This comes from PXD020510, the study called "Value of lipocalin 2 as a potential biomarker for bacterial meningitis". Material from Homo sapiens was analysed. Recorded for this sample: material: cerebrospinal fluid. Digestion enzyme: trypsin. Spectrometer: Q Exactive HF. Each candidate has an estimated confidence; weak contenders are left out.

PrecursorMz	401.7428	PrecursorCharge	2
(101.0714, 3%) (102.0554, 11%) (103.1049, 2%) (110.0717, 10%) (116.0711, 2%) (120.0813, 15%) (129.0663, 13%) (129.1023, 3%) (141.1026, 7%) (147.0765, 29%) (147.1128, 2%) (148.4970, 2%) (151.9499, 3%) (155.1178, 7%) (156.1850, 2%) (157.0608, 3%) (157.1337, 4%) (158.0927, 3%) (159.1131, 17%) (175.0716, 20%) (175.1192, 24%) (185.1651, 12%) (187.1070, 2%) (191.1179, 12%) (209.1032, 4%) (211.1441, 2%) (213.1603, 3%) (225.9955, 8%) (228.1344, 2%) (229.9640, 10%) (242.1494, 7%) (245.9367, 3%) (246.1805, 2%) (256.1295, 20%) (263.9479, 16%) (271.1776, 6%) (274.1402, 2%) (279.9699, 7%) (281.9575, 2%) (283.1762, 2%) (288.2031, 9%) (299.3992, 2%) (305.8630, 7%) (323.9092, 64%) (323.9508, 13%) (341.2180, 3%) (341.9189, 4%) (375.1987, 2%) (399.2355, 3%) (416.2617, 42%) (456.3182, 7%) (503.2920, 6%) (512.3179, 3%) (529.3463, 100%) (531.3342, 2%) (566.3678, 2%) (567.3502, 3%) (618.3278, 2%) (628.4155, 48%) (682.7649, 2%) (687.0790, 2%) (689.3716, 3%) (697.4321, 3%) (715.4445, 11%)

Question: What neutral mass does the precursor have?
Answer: By the relation M = (m/z − 1.00728) × 2, M is 801.471 Da.

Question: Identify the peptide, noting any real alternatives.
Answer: SSVLQLR (99%)

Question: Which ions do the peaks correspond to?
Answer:
| m/z | ion |
|---|---|
| 101.0714 | Imm-Q |
| 147.0765 | a2 |
| 157.0608 | b2-H2O |
| 158.0927 | y1-NH3 |
| 159.1131 | internal SV-CO |
| 175.0716 | b2 |
| 175.1192 | y1 |
| 185.1651 | internal VL-CO |
| 187.1070 | internal SV |
| 213.1603 | internal VL |
| 242.1494 | internal LQ |
| 256.1295 | b3-H2O |
| 271.1776 | y2-NH3 |
| 274.1402 | b3 |
| 288.2031 | y2 |
| 341.2180 | internal VLQ |
| 399.2355 | y3-NH3 |
| 416.2617 | y3 |
| 512.3179 | y4-NH3 |
| 529.3463 | y4 |
| 628.4155 | y5 |
| 697.4321 | y6-H2O |
| 715.4445 | y6 |

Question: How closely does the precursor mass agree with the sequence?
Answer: The deviation from the calculated m/z of 401.7427 is +0.2 ppm.

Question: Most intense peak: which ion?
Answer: The annotation at m/z 529.3463 is y4, which stands for the last 4 residues (LQLR), charge 1+.

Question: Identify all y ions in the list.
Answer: y1, y2, y3, y4, y5 and y6.

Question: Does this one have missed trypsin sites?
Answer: No, none.